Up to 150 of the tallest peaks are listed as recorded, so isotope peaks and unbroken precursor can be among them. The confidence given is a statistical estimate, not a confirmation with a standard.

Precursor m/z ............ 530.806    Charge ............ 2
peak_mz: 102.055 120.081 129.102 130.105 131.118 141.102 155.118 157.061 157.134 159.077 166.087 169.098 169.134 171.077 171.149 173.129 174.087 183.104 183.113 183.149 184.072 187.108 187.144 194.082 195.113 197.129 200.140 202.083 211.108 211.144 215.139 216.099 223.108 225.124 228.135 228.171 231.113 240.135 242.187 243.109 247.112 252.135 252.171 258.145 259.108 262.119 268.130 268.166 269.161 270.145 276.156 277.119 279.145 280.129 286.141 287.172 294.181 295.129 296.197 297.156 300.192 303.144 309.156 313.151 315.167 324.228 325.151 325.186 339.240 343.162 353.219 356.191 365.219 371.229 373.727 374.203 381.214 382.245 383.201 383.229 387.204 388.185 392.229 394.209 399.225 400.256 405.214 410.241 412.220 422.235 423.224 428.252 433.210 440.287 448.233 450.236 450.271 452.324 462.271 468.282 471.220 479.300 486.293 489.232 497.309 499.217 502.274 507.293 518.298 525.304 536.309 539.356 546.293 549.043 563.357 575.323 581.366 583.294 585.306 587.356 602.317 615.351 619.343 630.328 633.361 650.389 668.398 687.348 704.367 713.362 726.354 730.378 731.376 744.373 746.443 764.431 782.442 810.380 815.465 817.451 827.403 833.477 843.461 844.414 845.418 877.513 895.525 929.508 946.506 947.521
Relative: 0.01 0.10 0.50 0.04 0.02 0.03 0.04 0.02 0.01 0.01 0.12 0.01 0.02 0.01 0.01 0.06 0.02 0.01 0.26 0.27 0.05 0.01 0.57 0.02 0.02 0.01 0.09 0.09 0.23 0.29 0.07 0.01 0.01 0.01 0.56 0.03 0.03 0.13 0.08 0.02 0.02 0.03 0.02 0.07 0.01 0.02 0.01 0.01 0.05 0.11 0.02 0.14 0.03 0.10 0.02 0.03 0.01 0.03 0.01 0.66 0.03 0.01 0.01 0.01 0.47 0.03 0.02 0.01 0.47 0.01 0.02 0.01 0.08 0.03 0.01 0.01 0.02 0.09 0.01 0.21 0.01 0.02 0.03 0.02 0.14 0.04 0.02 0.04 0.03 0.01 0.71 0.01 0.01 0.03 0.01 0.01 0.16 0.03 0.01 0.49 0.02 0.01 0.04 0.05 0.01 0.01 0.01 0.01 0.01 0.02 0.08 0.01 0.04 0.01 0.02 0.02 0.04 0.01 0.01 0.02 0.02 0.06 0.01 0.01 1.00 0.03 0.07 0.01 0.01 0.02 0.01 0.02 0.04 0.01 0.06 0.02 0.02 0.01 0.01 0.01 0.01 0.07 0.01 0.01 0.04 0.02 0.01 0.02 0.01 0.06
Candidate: LNSLPIKEF
Conf.: very strong, 99%
PTMs: none
Chemical formula: C50H81N11O14
Source protein: Small ribosomal subunit protein uS5 (rps-2, P51403)
Residues: 80-88
Measured neutral mass: 1059.597 Da
Fragment matches:
102.06,immonium E
120.08,immonium F
166.09,y1
174.09,NS-CO internal
183.15,LP-CO internal
184.07,NS-H2O internal
200.14,a2
202.08,NS internal
211.11,b2-NH3
211.14,LP internal
228.14,b2
240.14,KE-H2O internal
242.19,IK internal
258.15,KE internal
277.12,y2-H2O
287.17,a3
295.13,y2
297.16,b3-H2O
315.17,b3
324.23,LPI internal
339.24,PIK internal
353.22,IKE-H2O internal
371.23,IKE internal
373.73,y6++
400.26,a4
405.21,y3-H2O
410.24,b4-H2O
412.22,NSLP internal
423.22,y3
428.25,b4
452.32,LPIK internal
468.28,PIKE internal
497.31,a5
507.29,b5-H2O
518.30,y4-H2O
525.30,b5
536.31,y4
615.35,y5-H2O
633.36,y5
746.44,y6
815.47,y7-H2O
833.48,y7
877.51,b8-H2O
895.53,b8
929.51,y8-H2O
947.52,y8

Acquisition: In terms of species, the sample is from Caenorhabditis elegans. Sample conditions: strain: syp-4::ha(ie29); gfp::cosa-1(meIs8); genotype: HA-tagged SYP-4, GFP-tagged COSA-1; material: meiotic nuclei from germline; time: young adult (48 hours after L1); medium: peptone-enriched nematode growth medium with E. coli OP50; treatment: bait: anti-HA antibody (SYP-4::HA); extract: anti-HA immunoprecipitation, in-gel digestion. Digest: chymotrypsin.